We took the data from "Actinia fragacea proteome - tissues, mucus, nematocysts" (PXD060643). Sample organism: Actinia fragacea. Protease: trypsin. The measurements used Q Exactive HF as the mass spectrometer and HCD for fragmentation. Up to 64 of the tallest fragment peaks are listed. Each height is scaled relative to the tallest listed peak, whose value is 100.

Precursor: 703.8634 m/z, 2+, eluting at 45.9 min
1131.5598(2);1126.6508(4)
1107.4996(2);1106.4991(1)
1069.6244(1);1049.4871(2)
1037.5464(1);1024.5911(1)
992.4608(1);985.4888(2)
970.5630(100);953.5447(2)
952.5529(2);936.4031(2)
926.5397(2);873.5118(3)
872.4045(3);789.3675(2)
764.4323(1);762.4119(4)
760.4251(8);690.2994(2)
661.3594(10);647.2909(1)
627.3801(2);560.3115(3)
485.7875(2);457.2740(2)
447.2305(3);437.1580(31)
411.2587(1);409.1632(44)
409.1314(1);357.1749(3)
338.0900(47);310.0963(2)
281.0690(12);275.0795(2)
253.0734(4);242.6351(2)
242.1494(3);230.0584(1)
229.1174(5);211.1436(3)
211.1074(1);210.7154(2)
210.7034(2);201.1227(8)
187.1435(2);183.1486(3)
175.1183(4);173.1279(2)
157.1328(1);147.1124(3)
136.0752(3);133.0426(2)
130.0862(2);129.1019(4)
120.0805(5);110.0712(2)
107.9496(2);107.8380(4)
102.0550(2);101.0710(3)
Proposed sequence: C[+39.9949]HGVPLVTISQGR
Match probability: 75%
Observed mass: 1405.712 Da
Assigned peaks: 101.0710 [imm Q] | 110.0712 [imm H] | 173.1279 [internal VT-CO] | 175.1183 [y1+] | 183.1486 [internal PL-CO] | 201.1227 [internal VT] | 211.1436 [internal PL] | 253.0734 [a2+] | 281.0690 [b2+] | 310.0963 [a3+] | 338.0900 [b3+] | 409.1632 [a4+] | 411.2587 [internal PLVT] | 437.1580 [b4+] | 447.2305 [y4+] | 485.7875 [y9++] | 560.3115 [y5+] | 647.2909 [b6+] | 661.3594 [y6+] | 760.4251 [y7+] | 873.5118 [y8+] | 952.5529 [y9-H2O+] | 953.5447 [y9-NH3+] | 970.5630 [y9+] | 1069.6244 [y10+] | 1126.6508 [y11+]